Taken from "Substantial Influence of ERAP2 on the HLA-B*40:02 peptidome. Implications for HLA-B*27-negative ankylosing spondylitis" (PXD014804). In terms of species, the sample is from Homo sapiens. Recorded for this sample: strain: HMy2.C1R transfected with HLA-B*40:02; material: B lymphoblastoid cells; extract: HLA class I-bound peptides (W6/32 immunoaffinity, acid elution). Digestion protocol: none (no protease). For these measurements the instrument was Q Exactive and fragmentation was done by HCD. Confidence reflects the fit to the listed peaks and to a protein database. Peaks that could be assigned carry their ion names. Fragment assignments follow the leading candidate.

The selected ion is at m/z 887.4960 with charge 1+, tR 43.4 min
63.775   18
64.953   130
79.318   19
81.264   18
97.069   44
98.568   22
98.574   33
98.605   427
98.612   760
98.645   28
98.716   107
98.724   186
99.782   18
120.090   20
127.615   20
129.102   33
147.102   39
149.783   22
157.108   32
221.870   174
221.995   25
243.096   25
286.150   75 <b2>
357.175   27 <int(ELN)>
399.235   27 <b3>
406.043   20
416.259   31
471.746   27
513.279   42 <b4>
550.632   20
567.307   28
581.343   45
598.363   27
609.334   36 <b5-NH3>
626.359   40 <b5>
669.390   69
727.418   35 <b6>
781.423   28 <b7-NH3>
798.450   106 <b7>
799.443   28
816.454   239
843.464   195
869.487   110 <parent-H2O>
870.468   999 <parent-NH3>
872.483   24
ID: RELNITAA
Estimated probability: 0.98
Calculated mass: 886.4872 Da
Precursor mass error: +1.7 ppm
Share of listed intensity explained: 34%
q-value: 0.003
Protein match: Small ribosomal subunit protein eS7 (RPS7, P62081)
Protein positions: 41-48
Organism: Homo sapiens
Precursor neutral mass: 886.489 Da